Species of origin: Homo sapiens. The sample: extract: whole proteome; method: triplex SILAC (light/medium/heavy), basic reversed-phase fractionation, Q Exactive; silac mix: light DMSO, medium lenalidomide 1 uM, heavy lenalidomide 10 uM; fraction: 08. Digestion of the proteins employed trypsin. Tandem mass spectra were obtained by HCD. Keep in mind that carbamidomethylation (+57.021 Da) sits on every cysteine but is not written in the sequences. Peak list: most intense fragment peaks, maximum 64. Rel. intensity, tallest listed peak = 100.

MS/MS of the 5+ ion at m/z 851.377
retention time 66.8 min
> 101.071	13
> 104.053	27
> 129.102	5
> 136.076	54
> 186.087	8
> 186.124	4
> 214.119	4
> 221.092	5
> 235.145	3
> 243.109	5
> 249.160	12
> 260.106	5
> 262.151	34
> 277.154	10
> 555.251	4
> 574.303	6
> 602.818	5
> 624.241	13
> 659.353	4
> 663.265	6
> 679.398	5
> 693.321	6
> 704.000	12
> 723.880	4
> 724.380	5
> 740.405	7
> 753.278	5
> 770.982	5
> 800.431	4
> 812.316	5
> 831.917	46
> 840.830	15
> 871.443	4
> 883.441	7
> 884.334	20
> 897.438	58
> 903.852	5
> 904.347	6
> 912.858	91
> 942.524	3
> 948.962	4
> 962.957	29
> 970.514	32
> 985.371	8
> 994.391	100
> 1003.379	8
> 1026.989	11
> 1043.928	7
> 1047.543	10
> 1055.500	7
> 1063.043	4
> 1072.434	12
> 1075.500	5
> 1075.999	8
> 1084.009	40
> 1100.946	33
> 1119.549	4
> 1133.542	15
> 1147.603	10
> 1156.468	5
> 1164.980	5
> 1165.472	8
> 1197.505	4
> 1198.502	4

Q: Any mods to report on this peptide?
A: Nope.

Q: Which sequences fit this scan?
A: INQRLDMVPHLETDMMQGGVYGSGGERYDSYESCDSR
P(correct): 99%
Next best: none

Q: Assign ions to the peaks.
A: 101.071 Imm-Q, 104.053 Imm-M, 136.076 Imm-Y, 186.087 internal QG, 214.119 internal GGV, 221.092 internal YG, 243.109 internal NQ, 260.106 y4-H2O++, 262.151 y2, 602.818 b10++, 624.241 y5, 659.353 b11++, 663.265 y17+++, 693.321 internal PHLETD, 704.000 b18+++, 723.880 b12++, 724.380 b12++ isotope, 740.405 b6, 753.278 y6, 812.316 y13++, 831.917 b14++, 840.830 y14++, 871.443 b7, 897.438 b15++, 903.852 y16-H2O++, 904.347 y16-NH3++, 912.858 y16++, 942.524 a8, 962.957 b16++, 970.514 b8, 985.371 y8-H2O, 994.391 y17++, 1003.379 y8, 1026.989 b17++, 1043.928 y18++, 1055.500 b18++, 1072.434 y19++, 1075.500 b19-NH3++, 1075.999 b19-NH3++ isotope, 1084.009 b19++, 1100.946 y20++, 1133.542 b20++, 1156.468 y21-NH3++, 1164.980 y21++

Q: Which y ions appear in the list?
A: y2, y5, y6, y8, y13, y14, y16, y17, y18, y19, y20 and y21.

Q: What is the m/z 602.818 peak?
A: Identity of m/z 602.818: b10++ - the first 10 residues (INQRLDMVPH), charge 2+.

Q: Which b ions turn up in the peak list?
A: b6, b7, b8, b10, b11, b12, b14, b15, b16, b17, b18, b19 and b20.

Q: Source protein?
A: A-kinase anchor protein 8-like (AKAP8L, Q9ULX6), residues 95 to 131.